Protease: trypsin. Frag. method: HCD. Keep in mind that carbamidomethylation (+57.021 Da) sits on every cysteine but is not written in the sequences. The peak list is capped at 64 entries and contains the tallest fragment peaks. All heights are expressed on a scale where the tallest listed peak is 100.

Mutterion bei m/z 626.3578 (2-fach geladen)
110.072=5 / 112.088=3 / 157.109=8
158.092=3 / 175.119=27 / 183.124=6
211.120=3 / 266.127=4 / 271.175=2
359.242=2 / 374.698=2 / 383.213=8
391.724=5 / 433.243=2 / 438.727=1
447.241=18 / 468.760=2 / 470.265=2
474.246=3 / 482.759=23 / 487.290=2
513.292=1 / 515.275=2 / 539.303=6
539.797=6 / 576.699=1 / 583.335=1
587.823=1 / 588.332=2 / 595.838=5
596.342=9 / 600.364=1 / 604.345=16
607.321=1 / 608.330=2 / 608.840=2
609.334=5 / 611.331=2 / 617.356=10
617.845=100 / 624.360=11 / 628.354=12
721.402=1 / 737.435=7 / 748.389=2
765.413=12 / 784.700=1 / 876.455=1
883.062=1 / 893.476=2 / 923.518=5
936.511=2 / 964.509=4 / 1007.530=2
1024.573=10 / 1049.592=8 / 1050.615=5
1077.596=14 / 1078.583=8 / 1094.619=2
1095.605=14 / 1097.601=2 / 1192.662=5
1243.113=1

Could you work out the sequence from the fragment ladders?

The neutral mass of the precursor (m/z 626.3578, 2+) is 1250.701 Da.

We read the y series from the C-terminus, starting from water plus a proton (19.018):
y1 175.119: +156.101 = R
y3 359.242: +184.123 = tentatively A + L/I, order unknown
y4 487.290: +128.048 = Q
y5 624.360: +137.070 = H
y6 737.435: +113.075 = L/I
y7 923.518: +186.083 = W
y8 1024.573: +101.055 = T
y9 1095.605: +71.032 = A
Whole peptide (MH+) minus the last y ion: 156.10 = R

We read the b series from the N-terminus, starting from a proton (1.007):
b? 515.275: +514.268 = a gap that this step does not resolve
b? 628.354: +113.079 = L/I
b? 765.413: +137.059 = H
b? 893.476: +128.063 = Q
b? 964.509: +71.033 = A
b? 1077.596: +113.087 = L/I
From the last b ion to the whole peptide (MH+, less water): 156.10 = R

We match the spectrum to RATWLHQALR, calculated mass 1250.700 Da. The masses do not tell L from I, so that choice is not read from the ladders.

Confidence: firm, 99%
What each peak is:
110.072,imm. H
112.088,imm. R-NH3
157.109,y1-H2O
158.092,y1-NH3
175.119,y1
211.120,b2-NH3
266.127,internal HQ
271.175,y2-NH3
359.242,y3
374.698,b6-NH3^2+
383.213,b6^2+
438.727,b7-NH3^2+
447.241,b7^2+
470.265,y4-NH3
474.246,b8-NH3^2+
482.759,b8^2+
487.290,y4
515.275,b4
539.303,b9^2+
539.797,y9-NH3^2+
600.364,a5
607.321,y5-NH3
611.331,b5-NH3
617.356,precursor-H2O^2+
617.845,precursor-NH3^2+
624.360,y5
628.354,b5
737.435,y6
748.389,b6-NH3
765.413,b6
876.455,b7-NH3
893.476,b7
923.518,y7
936.511,a8
964.509,b8
1007.530,y8-NH3
1024.573,y8
1077.596,b9
1078.583,y9-NH3
1095.605,y9